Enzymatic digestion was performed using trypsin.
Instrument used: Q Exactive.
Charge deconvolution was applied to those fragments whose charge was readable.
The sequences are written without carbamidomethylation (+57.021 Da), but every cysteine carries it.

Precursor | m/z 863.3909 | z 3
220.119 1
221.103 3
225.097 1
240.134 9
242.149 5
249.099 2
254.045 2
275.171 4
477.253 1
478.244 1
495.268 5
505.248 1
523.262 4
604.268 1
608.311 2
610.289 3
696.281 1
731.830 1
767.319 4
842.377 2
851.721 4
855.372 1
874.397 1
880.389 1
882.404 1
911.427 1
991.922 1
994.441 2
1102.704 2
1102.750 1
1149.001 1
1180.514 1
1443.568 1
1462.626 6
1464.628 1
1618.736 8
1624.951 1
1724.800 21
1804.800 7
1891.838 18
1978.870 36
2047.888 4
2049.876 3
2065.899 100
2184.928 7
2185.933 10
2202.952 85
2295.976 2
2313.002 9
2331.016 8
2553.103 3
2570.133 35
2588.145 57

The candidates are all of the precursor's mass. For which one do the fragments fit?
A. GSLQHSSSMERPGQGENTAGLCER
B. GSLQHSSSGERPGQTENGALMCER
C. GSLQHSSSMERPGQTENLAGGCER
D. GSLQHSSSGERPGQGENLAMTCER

D
The b and y ion matches total 8 for A, 13 for B, 8 for C and 18 for D.

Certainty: 99%
Assignments:
225.097: internal HS
240.134: b3-H2O
242.149: internal LQ
495.268: a5
505.248: b5-H2O
523.262: b5
610.289: b6
696.281: y5
731.830: y13 2+
767.319: y6
874.397: y15 2+
880.389: y7
911.427: b18 2+
994.441: y8
1180.514: y10
1462.626: y13
1618.736: y14
1804.800: y16
1891.838: y17
1978.870: y18
2047.888: y19-H2O
2065.899: y19
2184.928: y20-H2O
2185.933: y20-NH3
2202.952: y20
2313.002: y21-H2O
2331.016: y21
2588.145: parent